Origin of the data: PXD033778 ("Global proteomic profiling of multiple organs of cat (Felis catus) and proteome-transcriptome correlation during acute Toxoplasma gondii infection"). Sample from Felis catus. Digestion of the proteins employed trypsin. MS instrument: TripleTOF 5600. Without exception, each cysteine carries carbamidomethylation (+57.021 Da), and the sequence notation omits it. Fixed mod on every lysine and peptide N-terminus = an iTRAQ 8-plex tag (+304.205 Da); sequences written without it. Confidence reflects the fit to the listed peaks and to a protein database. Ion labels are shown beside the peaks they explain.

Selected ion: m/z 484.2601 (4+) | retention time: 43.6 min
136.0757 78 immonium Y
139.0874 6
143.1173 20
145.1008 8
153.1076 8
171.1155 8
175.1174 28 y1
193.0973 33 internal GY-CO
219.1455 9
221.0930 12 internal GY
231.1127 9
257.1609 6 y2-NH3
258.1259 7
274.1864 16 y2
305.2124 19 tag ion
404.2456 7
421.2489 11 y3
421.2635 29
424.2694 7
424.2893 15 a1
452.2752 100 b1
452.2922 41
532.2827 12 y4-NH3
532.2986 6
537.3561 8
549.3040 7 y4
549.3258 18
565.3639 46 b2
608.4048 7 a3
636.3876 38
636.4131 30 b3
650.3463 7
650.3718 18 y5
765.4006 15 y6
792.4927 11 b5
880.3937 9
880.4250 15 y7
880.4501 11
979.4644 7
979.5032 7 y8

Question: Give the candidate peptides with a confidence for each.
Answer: FIAVGYVDDTQFVR
Confidence: very strong

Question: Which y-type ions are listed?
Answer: y1, y2, y3, y4, y5, y6, y7 and y8.